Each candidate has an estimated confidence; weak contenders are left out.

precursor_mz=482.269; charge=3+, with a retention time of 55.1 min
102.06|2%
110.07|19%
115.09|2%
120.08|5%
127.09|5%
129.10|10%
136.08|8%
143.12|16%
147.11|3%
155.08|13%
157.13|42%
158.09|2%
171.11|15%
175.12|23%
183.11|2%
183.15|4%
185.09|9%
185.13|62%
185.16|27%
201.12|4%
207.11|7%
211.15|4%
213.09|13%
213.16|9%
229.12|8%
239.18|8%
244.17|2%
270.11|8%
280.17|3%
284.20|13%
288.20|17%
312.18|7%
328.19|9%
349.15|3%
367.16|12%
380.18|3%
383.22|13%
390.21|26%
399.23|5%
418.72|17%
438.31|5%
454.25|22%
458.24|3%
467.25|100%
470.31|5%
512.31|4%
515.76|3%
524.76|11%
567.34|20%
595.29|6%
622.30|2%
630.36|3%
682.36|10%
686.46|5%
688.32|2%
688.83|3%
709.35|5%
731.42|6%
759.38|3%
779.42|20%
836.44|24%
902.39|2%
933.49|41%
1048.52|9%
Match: IAVIDPGPDLAAHR, 0.99
Mods: none; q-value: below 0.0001; From protein: Beta-lactamase domain protein (Pden_1772, A1B2X5); Location: 34-47; Organism: Paracoccus denitrificans; Observed mass: 1443.785 Da; Stretches of unproven order: I1-A2
Peak identities: {"y9++": 467.25, "b2+": 185.13, "a2+": 157.13, "y9+": 933.49, "internal VI-CO": 185.16, "y7++": 390.21, "y8+": 836.44, "y1+": 175.12, "y4+": 454.25, "y7+": 779.42, "y5+": 567.34, "immonium H": 110.07, "y8++": 418.72, "internal AV-CO": 143.12, "internal AV": 171.11, "b3+": 284.20, "internal PG": 155.08, "internal DP": 213.09, "y3+": 383.22, "internal DPGP": 367.16, "y10++": 524.76, "y6+": 682.36, "internal VID": 328.19, "internal VI": 213.16, "y10+": 1048.52, "internal DP-CO": 185.09, "internal DPG": 270.11, "internal ID": 229.12, "y2+": 312.18, "internal PG-CO": 127.09, "internal AVID": 399.23, "b5+": 512.31, "internal ID-CO": 201.12, "y9-H2O++": 458.24, "y10-H2O++": 515.76, "y1-NH3+": 158.09}

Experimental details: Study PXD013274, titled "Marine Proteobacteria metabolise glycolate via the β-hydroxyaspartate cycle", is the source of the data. The sample was sourced from Paracoccus denitrificans PD1222. Recorded for this sample: strain: PD1222; material: cells; time: mid-exponential phase; extract: SDS lysate, tryptic peptides (SP3). The digest was prepared with trypsin. Acquired on Q Exactive.